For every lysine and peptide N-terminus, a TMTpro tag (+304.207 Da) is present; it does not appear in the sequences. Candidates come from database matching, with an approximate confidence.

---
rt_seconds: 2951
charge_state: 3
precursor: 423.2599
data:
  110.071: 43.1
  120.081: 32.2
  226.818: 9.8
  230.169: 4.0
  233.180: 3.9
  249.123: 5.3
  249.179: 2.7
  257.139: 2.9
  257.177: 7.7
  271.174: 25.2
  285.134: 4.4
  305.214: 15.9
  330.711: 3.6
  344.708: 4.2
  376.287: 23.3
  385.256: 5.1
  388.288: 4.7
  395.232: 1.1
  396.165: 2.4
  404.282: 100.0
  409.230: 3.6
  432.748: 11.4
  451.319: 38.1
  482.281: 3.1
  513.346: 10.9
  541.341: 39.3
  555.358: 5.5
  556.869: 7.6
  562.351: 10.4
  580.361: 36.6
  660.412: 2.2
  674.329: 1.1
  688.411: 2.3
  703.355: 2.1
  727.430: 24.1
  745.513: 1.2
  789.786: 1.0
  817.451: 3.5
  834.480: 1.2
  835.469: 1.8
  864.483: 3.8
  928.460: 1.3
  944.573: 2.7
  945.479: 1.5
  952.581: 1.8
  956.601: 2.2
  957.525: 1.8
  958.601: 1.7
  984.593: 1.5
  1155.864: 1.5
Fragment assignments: none made
Shortlist: unidentified
Precursor neutral mass: 1266.758 Da

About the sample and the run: Digested with trypsin. Acquisition was done on Orbitrap Fusion Lumos.